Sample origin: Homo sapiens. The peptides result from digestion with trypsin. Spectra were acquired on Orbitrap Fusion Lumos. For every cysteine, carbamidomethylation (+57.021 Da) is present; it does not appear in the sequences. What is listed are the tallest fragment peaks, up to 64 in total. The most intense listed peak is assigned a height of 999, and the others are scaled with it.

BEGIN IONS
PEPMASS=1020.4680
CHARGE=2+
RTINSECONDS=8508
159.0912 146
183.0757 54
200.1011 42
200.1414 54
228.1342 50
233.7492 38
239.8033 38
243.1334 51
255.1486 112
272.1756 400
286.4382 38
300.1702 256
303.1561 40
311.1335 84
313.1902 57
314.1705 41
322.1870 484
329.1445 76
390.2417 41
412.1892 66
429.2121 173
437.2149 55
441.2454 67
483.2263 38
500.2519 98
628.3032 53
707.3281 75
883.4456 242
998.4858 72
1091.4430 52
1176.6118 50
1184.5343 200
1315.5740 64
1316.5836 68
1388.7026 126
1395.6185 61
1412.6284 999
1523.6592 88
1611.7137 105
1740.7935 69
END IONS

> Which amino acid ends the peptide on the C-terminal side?
Arginine (R)

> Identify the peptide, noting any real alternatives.
WLEAQPMGEDWFLDFR, 99%

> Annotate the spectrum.
- y11, 1412.6284
- y2, 322.1870
- a2, 272.1756
- b2, 300.1702
- y6, 883.4456
- y9, 1184.5343
- b3, 429.2121
- immonium W, 159.0912
- y13, 1611.7137
- b4, 500.2519
- y12-NH3, 1523.6592
- internal EAQ-H2O, 311.1335
- internal EAQ, 329.1445
- y10 iso1, 1316.5836
- y10, 1315.5740
- y3, 437.2149
- b5, 628.3032
- internal LE, 243.1334
- internal AQ, 200.1011
- internal LEA, 314.1705

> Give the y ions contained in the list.
y2, y3, y6, y9, y10, y11 and y13.

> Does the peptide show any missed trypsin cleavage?
No missed sites.

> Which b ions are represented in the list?
b2, b3, b4 and b5.

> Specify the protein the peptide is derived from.
Rhodopsin kinase GRK1 (GRK1, Q15835), residues 179 to 194.